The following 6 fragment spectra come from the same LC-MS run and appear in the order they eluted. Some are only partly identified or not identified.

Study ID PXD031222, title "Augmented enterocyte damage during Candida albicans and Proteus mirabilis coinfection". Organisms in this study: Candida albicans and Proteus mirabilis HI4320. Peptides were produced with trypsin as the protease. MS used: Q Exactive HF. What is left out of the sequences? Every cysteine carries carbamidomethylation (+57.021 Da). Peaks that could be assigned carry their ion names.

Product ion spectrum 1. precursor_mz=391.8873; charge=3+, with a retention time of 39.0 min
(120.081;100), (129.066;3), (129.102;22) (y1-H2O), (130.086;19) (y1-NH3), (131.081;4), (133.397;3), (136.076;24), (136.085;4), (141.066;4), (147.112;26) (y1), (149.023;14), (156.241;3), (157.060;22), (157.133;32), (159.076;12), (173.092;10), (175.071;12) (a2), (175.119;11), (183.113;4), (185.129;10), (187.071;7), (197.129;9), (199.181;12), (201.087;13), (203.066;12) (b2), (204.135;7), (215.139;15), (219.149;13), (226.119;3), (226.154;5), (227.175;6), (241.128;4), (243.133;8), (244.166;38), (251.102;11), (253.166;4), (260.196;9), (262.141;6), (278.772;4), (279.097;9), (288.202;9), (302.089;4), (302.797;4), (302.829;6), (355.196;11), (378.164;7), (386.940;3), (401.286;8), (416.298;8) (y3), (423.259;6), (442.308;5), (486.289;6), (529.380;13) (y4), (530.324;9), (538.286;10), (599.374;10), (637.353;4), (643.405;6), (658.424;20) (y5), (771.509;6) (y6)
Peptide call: SDAEIELLRK
Probability: 98%
Could also be: n/a
Cleavages seen: 6 of 9; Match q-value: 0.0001; Order taken from the database: S1-D2, A3-E4, L8-R9

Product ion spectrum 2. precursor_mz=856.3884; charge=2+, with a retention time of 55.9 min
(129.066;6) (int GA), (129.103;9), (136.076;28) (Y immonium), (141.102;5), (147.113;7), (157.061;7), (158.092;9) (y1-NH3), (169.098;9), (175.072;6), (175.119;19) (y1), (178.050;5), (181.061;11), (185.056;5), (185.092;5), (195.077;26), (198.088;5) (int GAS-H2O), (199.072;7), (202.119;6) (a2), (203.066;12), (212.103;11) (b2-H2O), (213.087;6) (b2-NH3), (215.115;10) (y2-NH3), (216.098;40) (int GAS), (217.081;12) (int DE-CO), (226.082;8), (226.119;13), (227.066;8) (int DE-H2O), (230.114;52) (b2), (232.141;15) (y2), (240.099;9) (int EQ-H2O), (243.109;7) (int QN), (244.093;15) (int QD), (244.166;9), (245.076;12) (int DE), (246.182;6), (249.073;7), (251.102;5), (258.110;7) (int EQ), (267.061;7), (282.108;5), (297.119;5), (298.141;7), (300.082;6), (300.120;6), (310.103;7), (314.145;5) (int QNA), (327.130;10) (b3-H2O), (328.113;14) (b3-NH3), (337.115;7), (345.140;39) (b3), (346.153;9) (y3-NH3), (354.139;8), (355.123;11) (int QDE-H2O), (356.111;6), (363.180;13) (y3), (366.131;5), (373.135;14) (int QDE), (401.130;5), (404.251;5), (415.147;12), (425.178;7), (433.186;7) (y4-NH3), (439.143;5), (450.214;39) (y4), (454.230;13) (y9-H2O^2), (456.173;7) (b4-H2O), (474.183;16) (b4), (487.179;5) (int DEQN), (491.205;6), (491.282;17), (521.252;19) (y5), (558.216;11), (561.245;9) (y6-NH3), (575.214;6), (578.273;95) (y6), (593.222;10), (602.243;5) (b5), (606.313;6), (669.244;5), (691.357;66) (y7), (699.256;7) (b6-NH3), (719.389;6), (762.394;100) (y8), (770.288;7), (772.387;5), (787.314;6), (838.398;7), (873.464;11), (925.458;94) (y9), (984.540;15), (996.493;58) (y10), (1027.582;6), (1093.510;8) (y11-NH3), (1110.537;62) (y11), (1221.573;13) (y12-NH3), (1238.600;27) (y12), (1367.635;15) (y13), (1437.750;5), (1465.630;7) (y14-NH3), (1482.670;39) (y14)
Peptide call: TQDEQNAYALGASMGR
Probability: 99%
Could also be: n/a
Cleavages seen: 14 of 15; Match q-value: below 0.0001; Order taken from the database: T1-Q2

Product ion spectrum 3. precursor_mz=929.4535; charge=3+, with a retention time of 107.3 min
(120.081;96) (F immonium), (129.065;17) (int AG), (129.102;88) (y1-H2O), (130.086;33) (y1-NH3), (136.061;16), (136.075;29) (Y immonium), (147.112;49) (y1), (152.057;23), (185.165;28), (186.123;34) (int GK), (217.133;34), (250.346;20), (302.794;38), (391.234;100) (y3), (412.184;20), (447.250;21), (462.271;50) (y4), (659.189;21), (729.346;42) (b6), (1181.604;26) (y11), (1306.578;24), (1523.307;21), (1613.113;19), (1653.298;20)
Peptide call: TREQVDAEFASAGKDPATMGYVAPFK
Probability: 60%
Could also be: n/a

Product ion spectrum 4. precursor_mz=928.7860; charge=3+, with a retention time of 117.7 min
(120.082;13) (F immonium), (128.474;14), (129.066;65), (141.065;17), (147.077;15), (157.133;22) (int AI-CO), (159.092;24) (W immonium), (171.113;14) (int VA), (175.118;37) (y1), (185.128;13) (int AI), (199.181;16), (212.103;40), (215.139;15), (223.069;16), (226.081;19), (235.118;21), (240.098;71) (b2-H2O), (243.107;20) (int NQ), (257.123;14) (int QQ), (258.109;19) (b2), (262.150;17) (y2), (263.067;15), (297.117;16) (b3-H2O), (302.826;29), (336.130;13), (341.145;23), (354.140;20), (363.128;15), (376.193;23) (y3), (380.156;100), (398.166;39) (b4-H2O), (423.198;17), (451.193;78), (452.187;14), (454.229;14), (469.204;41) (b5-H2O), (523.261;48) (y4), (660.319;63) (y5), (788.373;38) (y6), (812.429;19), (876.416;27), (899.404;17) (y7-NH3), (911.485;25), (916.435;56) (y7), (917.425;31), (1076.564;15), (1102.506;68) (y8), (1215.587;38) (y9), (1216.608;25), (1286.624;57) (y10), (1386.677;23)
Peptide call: EQGTAIINQQSNDVALWQQHFNSR
Probability: 90%
Could also be: n/a
Cleavages seen: 11 of 23; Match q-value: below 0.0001; Order taken from the database: E1-Q2, G3-V14

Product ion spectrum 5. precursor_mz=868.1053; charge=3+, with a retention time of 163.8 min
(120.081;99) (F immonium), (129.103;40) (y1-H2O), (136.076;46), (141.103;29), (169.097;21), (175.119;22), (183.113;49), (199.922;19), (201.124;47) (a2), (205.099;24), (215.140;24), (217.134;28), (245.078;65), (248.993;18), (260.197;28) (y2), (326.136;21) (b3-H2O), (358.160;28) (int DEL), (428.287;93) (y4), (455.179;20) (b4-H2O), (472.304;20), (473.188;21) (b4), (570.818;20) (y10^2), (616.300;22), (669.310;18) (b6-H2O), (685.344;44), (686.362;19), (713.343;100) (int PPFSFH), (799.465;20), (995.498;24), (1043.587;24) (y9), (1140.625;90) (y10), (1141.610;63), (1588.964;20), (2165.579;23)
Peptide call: EVDELTQCVFGAIPPFSFHPALK
Probability: 60%
Could also be: n/a

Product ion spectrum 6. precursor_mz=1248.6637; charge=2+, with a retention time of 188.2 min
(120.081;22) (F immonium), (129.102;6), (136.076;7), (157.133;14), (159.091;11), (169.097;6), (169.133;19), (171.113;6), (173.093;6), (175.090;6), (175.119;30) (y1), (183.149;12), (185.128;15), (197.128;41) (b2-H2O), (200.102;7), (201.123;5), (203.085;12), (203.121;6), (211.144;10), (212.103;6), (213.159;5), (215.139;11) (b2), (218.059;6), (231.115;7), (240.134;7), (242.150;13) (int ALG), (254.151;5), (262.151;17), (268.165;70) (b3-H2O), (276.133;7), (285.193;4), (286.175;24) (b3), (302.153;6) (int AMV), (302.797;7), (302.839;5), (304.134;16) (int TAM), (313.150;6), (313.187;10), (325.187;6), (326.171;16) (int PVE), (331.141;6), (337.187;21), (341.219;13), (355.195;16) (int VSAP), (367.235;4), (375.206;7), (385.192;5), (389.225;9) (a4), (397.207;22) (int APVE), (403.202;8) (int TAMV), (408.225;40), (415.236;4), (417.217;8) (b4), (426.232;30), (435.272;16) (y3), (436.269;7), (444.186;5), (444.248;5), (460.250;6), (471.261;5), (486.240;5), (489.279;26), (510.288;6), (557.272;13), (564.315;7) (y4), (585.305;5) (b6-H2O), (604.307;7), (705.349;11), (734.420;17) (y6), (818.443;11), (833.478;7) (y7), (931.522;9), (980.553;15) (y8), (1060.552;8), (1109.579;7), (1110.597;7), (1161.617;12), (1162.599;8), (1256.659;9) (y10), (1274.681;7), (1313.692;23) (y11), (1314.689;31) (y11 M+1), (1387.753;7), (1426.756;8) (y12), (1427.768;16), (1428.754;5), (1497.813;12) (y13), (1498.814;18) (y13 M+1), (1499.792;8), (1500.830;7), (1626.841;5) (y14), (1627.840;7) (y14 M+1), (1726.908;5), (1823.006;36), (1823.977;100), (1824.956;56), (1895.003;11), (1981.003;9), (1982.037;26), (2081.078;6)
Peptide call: LTAMVSAPVEALGFEFVGLEFIR
Probability: 99%
Could also be: n/a
Cleavages seen: 14 of 22; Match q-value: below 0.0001; Order taken from the database: L1-T2, V5-V9, F14-E15, G18-L19, F21-I22
Apparently also in the isolation window: ALIGAFVNNNPVAFHAEDGSGYLLLTEILTDLNSR [z=3] - b2 = 185.128 | y2 = 262.151 | y4 = 489.279 | y5 = 604.307 | y6 = 705.349 | y8 = 931.522 | y10 = 1161.617